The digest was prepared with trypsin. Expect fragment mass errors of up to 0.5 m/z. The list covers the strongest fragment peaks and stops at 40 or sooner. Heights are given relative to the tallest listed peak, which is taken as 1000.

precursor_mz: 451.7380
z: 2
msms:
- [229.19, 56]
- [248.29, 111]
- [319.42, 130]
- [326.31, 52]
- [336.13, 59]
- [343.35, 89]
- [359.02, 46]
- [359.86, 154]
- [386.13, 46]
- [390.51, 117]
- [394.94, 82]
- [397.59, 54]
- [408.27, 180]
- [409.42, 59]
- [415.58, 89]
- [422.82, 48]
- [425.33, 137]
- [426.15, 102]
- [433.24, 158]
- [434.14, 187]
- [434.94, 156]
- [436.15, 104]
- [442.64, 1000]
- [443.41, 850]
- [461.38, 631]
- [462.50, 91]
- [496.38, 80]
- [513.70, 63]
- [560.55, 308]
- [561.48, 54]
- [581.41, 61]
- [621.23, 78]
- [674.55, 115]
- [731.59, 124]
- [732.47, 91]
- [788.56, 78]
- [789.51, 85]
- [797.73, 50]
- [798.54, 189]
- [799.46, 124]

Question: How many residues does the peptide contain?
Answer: It contains 10 residues.

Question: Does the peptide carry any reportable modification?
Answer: No.

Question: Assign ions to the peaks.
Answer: 229.19 = b3; 248.29 = y2; 319.42 = y3; 326.31 = b4-NH3; 343.35 = b4; 390.51 = y4; 394.94 = y9 2+; 425.33 = b5-NH3; 442.64 = precursor-H2O 2+; 461.38 = y5; 462.50 = y5 isotope; 496.38 = b6-NH3; 560.55 = y6; 561.48 = y6 isotope; 674.55 = y7; 731.59 = y8; 788.56 = y9

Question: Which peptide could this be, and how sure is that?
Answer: NGGNVAAATK
How sure: 99%
Close rivals: none